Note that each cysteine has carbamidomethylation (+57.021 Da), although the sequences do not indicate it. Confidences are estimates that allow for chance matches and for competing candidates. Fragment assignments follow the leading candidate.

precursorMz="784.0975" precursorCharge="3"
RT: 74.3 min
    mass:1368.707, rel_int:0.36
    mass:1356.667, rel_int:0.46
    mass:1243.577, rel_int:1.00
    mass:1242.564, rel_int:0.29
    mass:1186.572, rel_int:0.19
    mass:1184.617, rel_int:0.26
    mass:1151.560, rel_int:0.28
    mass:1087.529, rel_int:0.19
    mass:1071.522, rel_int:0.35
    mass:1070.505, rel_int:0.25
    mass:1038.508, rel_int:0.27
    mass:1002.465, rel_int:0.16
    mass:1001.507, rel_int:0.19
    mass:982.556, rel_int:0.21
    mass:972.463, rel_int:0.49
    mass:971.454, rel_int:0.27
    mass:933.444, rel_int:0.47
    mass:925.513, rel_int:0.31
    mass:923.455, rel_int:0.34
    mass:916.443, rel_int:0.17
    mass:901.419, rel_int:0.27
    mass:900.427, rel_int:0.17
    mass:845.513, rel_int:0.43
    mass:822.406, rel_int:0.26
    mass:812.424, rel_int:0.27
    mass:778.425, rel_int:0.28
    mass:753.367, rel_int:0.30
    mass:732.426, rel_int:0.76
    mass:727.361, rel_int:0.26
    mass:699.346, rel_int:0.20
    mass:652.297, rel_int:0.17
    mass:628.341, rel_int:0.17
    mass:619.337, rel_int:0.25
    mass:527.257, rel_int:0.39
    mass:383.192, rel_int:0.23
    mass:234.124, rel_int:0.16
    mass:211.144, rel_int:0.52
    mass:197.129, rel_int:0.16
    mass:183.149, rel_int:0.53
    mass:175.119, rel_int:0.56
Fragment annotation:
m/z 175.119: y1 +R
m/z 619.337: y5
m/z 732.426: y6 +I
m/z 845.513: y7 +I
m/z 982.556: y8 +H
m/z 1184.617: y10 +SD
m/z 699.346: b6
m/z 812.424: b7 +I
m/z 925.513: b8 +I
m/z 1368.707: b12
m/z 778.425: prec-NH3(3+)
Potential peptides:
1. QIERGDIILQSDHIIETLTR (confidence 90%)
PTMs: none; Chemical formula: C101H172N30O34; Theoretical neutral mass: 2349.2652 Da; Precursor error: +2.3 ppm; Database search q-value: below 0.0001; Neutral mass: 2349.271 Da

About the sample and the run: Sample species: Dreissena polymorpha. Proteins were proteolysed with trypsin. Measurements were performed with Q Exactive as the instrument.